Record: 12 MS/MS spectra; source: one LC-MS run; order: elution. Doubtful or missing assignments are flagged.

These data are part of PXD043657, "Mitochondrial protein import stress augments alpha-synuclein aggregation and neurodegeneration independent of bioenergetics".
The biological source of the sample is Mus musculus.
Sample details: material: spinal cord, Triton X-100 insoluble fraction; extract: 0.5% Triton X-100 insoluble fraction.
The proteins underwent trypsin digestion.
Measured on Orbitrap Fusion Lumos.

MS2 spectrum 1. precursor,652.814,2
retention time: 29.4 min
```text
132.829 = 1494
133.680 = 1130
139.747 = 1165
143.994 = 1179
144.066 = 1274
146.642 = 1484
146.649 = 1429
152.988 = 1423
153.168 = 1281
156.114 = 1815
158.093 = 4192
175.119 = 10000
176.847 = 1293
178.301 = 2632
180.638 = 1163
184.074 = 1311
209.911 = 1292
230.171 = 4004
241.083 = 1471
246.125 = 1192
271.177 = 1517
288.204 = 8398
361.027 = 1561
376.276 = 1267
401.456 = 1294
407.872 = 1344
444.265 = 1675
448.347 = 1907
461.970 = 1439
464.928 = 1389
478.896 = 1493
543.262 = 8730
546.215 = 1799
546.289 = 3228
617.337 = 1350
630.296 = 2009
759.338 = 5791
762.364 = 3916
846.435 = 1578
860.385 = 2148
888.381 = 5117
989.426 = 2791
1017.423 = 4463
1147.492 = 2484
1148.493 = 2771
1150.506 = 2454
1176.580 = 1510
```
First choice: [TMT6plex]-D[Dehydrated]TDSEEEIR (doubtful); else [TMT6plex]-DTD[Dehydrated]SEEEIR (doubtful); else [TMT6plex]-DT[Dehydrated]DSEEEIR (doubtful)
Same sequence; the site is what is uncertain.
Peaks accounted for for the leading candidate: y1-NH3+ at 158.093, y1+ at 175.119, tag ion at 230.171, y2-NH3+ at 271.177, y2+ at 288.204, b3+ at 543.262, y4+ at 546.289, b4+ at 630.296, b5+ at 759.338, y6+ at 762.364, a6+ at 860.385, b6+ at 888.381, a7+ at 989.426, b7+ at 1017.423

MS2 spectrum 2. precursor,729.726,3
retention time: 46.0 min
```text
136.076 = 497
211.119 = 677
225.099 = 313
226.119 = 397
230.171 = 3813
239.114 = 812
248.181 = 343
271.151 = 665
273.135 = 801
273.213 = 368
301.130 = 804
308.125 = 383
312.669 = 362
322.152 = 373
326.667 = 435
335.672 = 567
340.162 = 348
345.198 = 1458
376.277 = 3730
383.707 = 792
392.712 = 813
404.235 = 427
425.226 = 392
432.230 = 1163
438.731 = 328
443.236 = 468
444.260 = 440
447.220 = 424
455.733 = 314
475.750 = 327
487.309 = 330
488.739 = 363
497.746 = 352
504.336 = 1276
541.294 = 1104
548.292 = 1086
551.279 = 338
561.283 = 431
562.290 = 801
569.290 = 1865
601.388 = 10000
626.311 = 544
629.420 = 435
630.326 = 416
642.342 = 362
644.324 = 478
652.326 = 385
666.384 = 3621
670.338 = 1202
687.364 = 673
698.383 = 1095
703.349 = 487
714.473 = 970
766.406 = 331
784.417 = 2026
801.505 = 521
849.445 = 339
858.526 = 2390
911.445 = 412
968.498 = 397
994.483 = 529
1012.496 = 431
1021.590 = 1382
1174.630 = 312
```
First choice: [TMT6plex]-DSHTR[Deamidated]TTHYGSLPQK[TMT6plex] (fairly confident)
Modifications: a TMT 6/10/11-plex tag on the N-terminus, citrullination on R5 and a TMT 6/10/11-plex tag on K15
Taxon: Mus musculus
Peaks accounted for: immonium Y at 136.076, int HT-CO at 211.119, int SH at 225.099, int PQ at 226.119, tag ion at 230.171, int HT at 239.114, int HY-CO at 273.135, int HY at 301.130, int YGS at 308.125, int TTH-H2O at 322.152, b4-H2O++ at 326.667, b4++ at 335.672, int TTH at 340.162, b1+ at 345.198, y1+ at 376.277, a2+ at 404.235, b2+ at 432.230, b6-H2O++ at 455.733, y2-NH3+ at 487.309, y2+ at 504.336, a3+ at 541.294, b3-H2O+ at 551.279, b3+ at 569.290, y3+ at 601.388, a4+ at 642.342, b4-H2O+ at 652.326, b4+ at 670.338, y4+ at 714.473, y5+ at 801.505, y6+ at 858.526, b6-NH3+ at 911.445, b7-NH3+ at 1012.496, y7+ at 1021.590

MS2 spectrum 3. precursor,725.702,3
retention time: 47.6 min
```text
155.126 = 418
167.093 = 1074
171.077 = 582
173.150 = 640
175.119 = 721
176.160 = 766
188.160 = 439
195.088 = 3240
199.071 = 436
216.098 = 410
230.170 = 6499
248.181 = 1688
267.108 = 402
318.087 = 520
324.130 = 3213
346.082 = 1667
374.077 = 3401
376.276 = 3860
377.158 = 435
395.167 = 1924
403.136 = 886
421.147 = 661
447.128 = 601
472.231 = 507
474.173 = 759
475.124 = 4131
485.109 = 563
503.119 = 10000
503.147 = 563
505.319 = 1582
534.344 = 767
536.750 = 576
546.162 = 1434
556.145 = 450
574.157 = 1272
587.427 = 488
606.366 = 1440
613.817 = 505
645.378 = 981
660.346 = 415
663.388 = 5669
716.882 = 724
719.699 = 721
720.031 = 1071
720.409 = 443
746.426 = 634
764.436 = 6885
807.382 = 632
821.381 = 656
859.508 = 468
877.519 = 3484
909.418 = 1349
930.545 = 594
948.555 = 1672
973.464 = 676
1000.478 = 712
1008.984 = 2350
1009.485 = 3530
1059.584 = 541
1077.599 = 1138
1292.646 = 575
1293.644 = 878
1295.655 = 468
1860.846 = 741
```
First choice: [TMT6plex]-K[TMT6plex]EEEEEEEEASK[TMT6plex] plus a sodium ion in place of a proton (+21.982 Da), site not determined (fairly confident)
Taxon: Mus musculus
Peaks accounted for: tag ion at 230.170, y1+ at 376.276, y6++ at 472.231, y3+ at 534.344, y7++ at 536.750, b1+ at 587.427, y4-H2O+ at 645.378, y4+ at 663.388, prec-H2O+++ at 719.699, prec-NH3+++ at 720.031, b9++ at 821.381

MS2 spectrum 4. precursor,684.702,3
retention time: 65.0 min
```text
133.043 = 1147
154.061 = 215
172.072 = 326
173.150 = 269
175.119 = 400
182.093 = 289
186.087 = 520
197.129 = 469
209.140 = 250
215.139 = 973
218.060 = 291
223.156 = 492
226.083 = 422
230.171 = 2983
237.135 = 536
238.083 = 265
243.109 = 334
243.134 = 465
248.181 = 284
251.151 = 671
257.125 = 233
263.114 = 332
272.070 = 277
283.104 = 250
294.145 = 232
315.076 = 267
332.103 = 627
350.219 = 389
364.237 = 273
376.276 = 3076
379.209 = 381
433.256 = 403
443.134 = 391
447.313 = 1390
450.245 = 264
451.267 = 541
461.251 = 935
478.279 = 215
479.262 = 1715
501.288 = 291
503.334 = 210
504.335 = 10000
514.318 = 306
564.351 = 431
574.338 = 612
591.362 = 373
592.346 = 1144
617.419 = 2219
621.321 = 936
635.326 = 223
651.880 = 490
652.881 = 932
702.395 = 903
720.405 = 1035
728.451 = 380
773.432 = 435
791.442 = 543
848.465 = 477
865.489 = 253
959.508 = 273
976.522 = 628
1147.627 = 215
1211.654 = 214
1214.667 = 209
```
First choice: EIVHIQAGQC[Carbamidomethyl]GNQIGAK[TMT6plex] (tentative); else EIVHLQAGQC[Carbamidomethyl]GNQIGAK[TMT6plex] (tentative)
I/L variants: identical fragment masses.
Peaks accounted for for the leading candidate: immonium C(cam) at 133.043, int GN at 172.072, int GQ at 186.087, int VH-CO at 209.140, a2+ at 215.139, int C[Carbamidomethyl]G at 218.060, int HI-CO at 223.156, tag ion at 230.171, int VH at 237.135, int NQ at 243.109, b2+ at 243.134, int HI at 251.151, int QAG at 257.125, int C[Carbamidomethyl]GN at 332.103, int IVH at 350.219, y1+ at 376.276, int HIQ at 379.209, y2+ at 447.313, int HIQA at 450.245, a4+ at 451.267, b4-H2O+ at 461.251, int VHIQ at 478.279, b4+ at 479.262, y3+ at 504.335, a5+ at 564.351, b5-H2O+ at 574.338, b5+ at 592.346, y4+ at 617.419, b6-H2O+ at 702.395, b6+ at 720.405, y5-NH3+ at 728.451, b7-H2O+ at 773.432, b7+ at 791.442, b8+ at 848.465, b9+ at 976.522

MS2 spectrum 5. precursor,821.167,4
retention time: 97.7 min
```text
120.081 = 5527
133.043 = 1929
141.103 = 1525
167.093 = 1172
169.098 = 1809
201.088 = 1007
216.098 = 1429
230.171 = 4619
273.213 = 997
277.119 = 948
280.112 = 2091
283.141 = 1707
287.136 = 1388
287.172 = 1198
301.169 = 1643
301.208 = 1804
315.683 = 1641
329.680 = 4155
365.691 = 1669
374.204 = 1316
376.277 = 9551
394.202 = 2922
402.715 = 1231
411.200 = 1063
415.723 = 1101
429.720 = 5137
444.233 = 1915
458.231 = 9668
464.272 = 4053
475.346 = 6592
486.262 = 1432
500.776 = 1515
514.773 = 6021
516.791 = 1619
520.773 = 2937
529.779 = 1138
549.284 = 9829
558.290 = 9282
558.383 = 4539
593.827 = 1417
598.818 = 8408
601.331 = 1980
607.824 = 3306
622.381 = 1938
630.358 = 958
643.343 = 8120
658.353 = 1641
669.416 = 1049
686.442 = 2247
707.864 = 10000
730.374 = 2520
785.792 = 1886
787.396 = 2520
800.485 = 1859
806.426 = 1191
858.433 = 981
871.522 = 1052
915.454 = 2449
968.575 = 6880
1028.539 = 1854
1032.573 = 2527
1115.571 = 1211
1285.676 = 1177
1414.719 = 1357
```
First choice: [TMT6plex]-AYH[Carbamidomethyl]EQLSVAEITNAC[Carbamidomethyl]FEPANQM[Oxidation]VK[TMT6plex] (leaning); else [TMT6plex]-AYHE[Carbamidomethyl]QLSVAEITNAC[Carbamidomethyl]FEPANQM[Oxidation]VK[TMT6plex] (doubtful)
Same sequence; the site is what is uncertain.
Peaks accounted for for the leading candidate: immonium F at 120.081, immonium C(cam) at 133.043, int PA-CO at 141.103, int PA at 169.098, int AE at 201.088, int TN at 216.098, tag ion at 230.171, a1+ at 273.213, int FE at 277.119, int PAN at 283.141, int TNA at 287.136, b1+ at 301.208, b3++ at 329.680, y1+ at 376.277, b4++ at 394.202, int PANQ at 411.200, b5++ at 458.231, b2+ at 464.272, y2+ at 475.346, b6++ at 514.773, y7++ at 516.791, b7-H2O++ at 549.284, b7++ at 558.290, y3-CH4SO+ at 558.383, b8-H2O++ at 598.818, b8++ at 607.824, y3+ at 622.381, a3+ at 630.358, b9++ at 643.343, b3+ at 658.353, y4-CH4SO+ at 686.442, b10++ at 707.864, b4+ at 787.396, y5-CH4SO+ at 800.485, y6-CH4SO+ at 871.522, b5+ at 915.454, y7-CH4SO+ at 968.575, b6+ at 1028.539, y7+ at 1032.573, b7+ at 1115.571, b9+ at 1285.676, b10+ at 1414.719

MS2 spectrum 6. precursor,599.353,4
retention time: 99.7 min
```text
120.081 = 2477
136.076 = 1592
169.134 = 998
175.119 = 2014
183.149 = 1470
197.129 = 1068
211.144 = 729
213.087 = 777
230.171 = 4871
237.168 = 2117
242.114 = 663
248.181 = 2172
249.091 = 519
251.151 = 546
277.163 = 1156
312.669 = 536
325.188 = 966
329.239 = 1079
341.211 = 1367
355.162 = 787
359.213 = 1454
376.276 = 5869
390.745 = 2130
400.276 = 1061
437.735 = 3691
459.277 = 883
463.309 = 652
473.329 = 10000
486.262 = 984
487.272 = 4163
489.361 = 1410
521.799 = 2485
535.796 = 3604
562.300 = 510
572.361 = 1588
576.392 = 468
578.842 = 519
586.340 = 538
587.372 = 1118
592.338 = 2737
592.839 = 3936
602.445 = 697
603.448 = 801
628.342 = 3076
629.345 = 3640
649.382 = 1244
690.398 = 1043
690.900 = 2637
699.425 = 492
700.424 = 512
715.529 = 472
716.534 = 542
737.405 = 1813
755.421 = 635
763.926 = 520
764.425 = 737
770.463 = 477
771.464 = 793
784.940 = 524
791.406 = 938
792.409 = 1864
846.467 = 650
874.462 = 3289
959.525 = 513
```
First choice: [TMT6plex]-VAPE[Dehydrated]EHPVLLTEAPLNPK[TMT6plex] (tentative); else [TMT6plex]-VAPEE[Dehydrated]HPVLLTEAPLNPK[TMT6plex] (tentative)
Same sequence; the site is what is uncertain.
Peaks accounted for for the leading candidate: tag ion at 230.171, y2++ at 237.168, int PLN at 325.188, b1+ at 329.239, y1+ at 376.276, y5-NH3++ at 390.745, b2+ at 400.276, b6++ at 437.735, y2+ at 473.329, b7++ at 486.262, b8++ at 535.796, y3+ at 587.372, b9++ at 592.338, b9++ 13C at 592.839, b11-H2O++ at 690.398, b5+ at 737.405, b12++ at 763.926, b12++ 13C at 764.425, a6+ at 846.467, b6+ at 874.462

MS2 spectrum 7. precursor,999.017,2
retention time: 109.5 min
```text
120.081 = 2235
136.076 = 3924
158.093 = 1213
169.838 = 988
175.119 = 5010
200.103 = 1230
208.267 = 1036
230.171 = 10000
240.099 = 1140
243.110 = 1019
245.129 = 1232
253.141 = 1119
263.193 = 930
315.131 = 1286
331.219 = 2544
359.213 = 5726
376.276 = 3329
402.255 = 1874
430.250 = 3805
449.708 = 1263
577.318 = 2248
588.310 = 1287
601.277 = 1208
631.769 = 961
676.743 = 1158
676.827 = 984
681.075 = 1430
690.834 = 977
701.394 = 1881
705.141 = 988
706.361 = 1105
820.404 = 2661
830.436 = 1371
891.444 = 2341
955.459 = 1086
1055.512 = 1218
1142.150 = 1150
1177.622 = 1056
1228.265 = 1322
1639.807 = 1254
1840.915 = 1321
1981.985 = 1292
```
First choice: [TMT6plex]-EAFQ[Deamidated]NAYLELGGLGER (leaning); else [TMT6plex]-EAFQN[Deamidated]AYLELGGLGER (doubtful)
Same sequence; the site is what is uncertain.
Taxon: Mus musculus
Peaks accounted for for the leading candidate: immonium F at 120.081, immonium Y at 136.076, y1-NH3+ at 158.093, y1+ at 175.119, tag ion at 230.171, int Q[Deamidated]NA at 315.131, a1+ at 331.219, b1+ at 359.213, a2+ at 402.255, b2+ at 430.250, b3+ at 577.318, y6+ at 588.310, y7+ at 701.394, b4+ at 706.361, b5+ at 820.404, y8+ at 830.436, b6+ at 891.444, y11+ at 1177.622

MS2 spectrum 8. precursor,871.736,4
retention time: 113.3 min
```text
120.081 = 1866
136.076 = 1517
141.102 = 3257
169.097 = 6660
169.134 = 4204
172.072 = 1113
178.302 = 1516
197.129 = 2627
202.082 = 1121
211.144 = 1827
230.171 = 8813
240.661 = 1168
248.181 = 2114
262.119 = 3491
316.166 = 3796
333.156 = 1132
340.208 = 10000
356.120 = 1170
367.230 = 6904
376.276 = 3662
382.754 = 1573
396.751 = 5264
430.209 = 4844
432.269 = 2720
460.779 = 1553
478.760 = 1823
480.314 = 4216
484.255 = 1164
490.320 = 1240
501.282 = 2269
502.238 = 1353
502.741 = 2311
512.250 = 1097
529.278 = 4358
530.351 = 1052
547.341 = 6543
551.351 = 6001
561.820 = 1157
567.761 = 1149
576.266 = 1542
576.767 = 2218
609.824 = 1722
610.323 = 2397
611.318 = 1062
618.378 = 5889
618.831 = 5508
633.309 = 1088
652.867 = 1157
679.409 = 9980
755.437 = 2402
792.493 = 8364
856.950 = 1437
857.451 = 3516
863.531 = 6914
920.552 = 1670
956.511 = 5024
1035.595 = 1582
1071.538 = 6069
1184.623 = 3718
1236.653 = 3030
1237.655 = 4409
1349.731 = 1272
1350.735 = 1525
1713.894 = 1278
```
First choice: [TMT6plex]-HIAQLAGNSDLILPVPAFNVIN[Deamidated]GGSHAGNK[TMT6plex] (confident)
Modifications: a TMT 6/10/11-plex tag on the N-terminus, deamidation on N22 and a TMT 6/10/11-plex tag on K30
Taxon: Mus musculus
Peaks accounted for: immonium F at 120.081, int PA-CO at 141.102, int PA at 169.097, int PV-CO at 169.134, int GN at 172.072, int PV at 197.129, int NS at 202.082, int LP at 211.144, tag ion at 230.171, b2++ at 240.661, int FN at 262.119, int PAF at 316.166, int AFN at 333.156, b4++ at 340.208, b1+ at 367.230, y1+ at 376.276, b5++ at 396.751, int PAFN at 430.209, b6++ at 432.269, b7++ at 460.779, y8++ at 478.760, b2+ at 480.314, y2+ at 490.320, int PAFNV at 529.278, y3+ at 547.341, b3+ at 551.351, b10-H2O++ at 609.824, b10-NH3++ at 610.323, y4+ at 618.378, b10++ at 618.831, b4+ at 679.409, y5+ at 755.437, b5+ at 792.493, y15++ at 856.950, b6+ at 863.531, b7+ at 920.552, y8+ at 956.511, y9+ at 1071.538, y10+ at 1184.623, b10+ at 1236.653, b10+ 13C at 1237.655, b11+ at 1349.731, b11+ 13C at 1350.735

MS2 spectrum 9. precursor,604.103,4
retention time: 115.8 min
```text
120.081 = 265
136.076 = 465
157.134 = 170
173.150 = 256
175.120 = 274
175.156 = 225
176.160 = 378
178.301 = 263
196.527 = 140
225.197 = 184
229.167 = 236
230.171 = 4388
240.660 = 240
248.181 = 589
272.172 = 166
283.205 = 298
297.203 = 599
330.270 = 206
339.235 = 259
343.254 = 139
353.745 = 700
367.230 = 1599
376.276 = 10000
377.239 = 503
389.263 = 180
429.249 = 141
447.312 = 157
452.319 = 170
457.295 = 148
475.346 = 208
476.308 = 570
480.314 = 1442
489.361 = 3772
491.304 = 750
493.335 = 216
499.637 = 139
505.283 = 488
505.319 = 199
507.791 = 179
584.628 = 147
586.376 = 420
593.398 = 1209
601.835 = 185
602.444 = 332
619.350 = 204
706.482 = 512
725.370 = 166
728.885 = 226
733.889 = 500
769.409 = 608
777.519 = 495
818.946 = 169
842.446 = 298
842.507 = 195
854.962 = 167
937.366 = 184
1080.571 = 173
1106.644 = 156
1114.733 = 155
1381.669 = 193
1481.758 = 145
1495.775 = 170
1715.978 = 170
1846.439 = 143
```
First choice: [TMT6plex]-HILLAVANDEELNQLLK[TMT6plex] and a sodium ion in place of a proton (+21.982 Da), position not fixed by the fragments (fairly confident)
Peaks accounted for: tag ion at 230.171, b2++ at 240.660, b3++ at 297.203, a1+ at 339.235, b4++ at 353.745, b1+ at 367.230, y1+ at 376.276, b5++ at 389.263, a2+ at 452.319, b2+ at 480.314, y2+ at 489.361, b3+ at 593.398, y3+ at 602.444, y8++ at 619.350, b4+ at 706.482, y10-NH3++ at 725.370, b11++ at 728.885, y10++ at 733.889, y11++ at 769.409, b5+ at 777.519, y12++ at 818.946, b13++ at 842.446

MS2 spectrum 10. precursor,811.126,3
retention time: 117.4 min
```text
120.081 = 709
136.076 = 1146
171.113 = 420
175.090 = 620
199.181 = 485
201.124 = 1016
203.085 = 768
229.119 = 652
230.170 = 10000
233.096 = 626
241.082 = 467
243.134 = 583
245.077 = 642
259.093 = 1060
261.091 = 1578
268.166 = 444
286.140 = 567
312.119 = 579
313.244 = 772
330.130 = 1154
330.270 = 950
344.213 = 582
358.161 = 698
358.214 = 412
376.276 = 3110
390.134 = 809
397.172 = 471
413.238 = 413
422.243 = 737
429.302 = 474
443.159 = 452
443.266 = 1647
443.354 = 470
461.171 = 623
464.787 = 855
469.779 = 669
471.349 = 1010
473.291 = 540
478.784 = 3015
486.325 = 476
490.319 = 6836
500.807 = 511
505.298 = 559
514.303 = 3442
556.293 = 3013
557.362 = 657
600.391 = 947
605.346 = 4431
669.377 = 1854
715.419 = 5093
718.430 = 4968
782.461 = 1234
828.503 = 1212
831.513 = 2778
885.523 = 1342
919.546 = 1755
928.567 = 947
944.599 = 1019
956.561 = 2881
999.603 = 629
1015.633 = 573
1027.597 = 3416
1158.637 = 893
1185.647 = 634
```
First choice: K[TMT6plex]IEDLGAAMEEALILDNK[TMT6plex] (confident)
Modifications: a TMT 6/10/11-plex tag on K1 and a TMT 6/10/11-plex tag on K18
Taxon: Mus musculus
Peaks accounted for: int LG at 171.113, int AM-CO at 175.090, int DL-CO at 201.124, int AM at 203.085, int DL at 229.119, tag ion at 230.170, int ME-CO at 233.096, int EE-H2O at 241.082, int IE at 243.134, int ED at 245.077, int EE at 259.093, int ME at 261.091, int DLG at 286.140, int EEA-H2O at 312.119, int EEA at 330.130, a1+ at 330.270, int IED at 358.161, b4++ at 358.214, y1+ at 376.276, int MEE at 390.134, b6++ at 443.266, a2+ at 443.354, int AMEE at 461.171, b7-H2O++ at 469.779, b2+ at 471.349, y2-NH3+ at 473.291, b7++ at 478.784, y2+ at 490.319, b8-H2O++ at 505.298, b8++ at 514.303, b3+ at 600.391, y3+ at 605.346, b4+ at 715.419, y4+ at 718.430, b5+ at 828.503, y5+ at 831.513, b6+ at 885.523, a7+ at 928.567, y6+ at 944.599, b7+ at 956.561, a8+ at 999.603, y7+ at 1015.633, b8+ at 1027.597, b9+ at 1158.637

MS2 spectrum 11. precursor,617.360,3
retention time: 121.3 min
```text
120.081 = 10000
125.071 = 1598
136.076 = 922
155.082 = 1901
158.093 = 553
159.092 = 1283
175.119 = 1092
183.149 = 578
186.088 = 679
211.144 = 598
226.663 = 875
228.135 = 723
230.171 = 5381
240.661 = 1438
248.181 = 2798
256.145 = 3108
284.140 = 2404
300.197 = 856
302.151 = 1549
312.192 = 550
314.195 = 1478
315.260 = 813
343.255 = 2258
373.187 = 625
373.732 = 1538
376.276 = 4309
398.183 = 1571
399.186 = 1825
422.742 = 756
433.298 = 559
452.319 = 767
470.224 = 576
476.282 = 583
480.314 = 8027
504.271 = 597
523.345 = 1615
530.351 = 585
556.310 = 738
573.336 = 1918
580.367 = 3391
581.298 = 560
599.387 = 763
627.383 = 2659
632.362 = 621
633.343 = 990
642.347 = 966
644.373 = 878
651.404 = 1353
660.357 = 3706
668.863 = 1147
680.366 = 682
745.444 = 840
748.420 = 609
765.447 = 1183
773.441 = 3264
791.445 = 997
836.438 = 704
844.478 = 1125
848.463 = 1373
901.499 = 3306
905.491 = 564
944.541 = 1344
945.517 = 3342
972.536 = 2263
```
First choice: [TMT6plex]-VD[Dehydrated]FSLAGALNAGFK[TMT6plex] (tentative); else [TMT6plex]-VDFS[Dehydrated]LAGALNAGFK[TMT6plex] (tentative)
Same sequence; the site is what is uncertain.
Taxon: Mus musculus
Peaks accounted for for the leading candidate: immonium F at 120.081, tag ion at 230.171, y1+ at 376.276, y2+ at 523.345, y3+ at 580.367, a4+ at 632.362, b4-H2O+ at 642.347, y4+ at 651.404, b4+ at 660.357, a5+ at 745.444, y5-NH3+ at 748.420, y5+ at 765.447, b5+ at 773.441, b6+ at 844.478, b7+ at 901.499, a8+ at 944.541, b8+ at 972.536

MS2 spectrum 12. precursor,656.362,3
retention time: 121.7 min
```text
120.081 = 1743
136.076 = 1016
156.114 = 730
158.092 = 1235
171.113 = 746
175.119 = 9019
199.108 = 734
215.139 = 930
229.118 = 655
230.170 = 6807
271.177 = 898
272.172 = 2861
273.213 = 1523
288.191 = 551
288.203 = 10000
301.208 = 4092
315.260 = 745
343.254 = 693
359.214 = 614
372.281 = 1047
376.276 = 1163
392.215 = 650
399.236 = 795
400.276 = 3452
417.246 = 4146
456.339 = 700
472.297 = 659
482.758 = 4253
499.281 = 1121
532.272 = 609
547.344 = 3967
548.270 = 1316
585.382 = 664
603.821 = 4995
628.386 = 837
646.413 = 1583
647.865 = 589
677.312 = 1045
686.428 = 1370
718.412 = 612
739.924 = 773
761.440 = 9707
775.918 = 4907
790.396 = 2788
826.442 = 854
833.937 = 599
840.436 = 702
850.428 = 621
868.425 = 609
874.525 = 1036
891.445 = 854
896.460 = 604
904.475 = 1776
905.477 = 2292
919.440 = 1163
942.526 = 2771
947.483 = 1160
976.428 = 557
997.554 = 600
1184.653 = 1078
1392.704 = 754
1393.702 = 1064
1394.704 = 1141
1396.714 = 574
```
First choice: [TMT6plex]-AVFVDLEPTVIDEIR with a sodium ion in place of a proton (+21.982 Da) (unlocalised) (fairly confident)
Taxon: Mus musculus
Peaks accounted for: immonium F at 120.081, y1-NH3+ at 158.092, int PT-CO at 171.113, y1+ at 175.119, int PT at 199.108, int DL at 229.118, tag ion at 230.170, y2-NH3+ at 271.177, a1+ at 273.213, y2+ at 288.203, b1+ at 301.208, a2+ at 372.281, y3-H2O+ at 399.236, b2+ at 400.276, y3+ at 417.246, y4+ at 532.272, b3+ at 547.344, y10++ at 603.821, b4+ at 646.413, b5+ at 761.440, y14++ at 833.937, b6+ at 874.525, y8+ at 942.526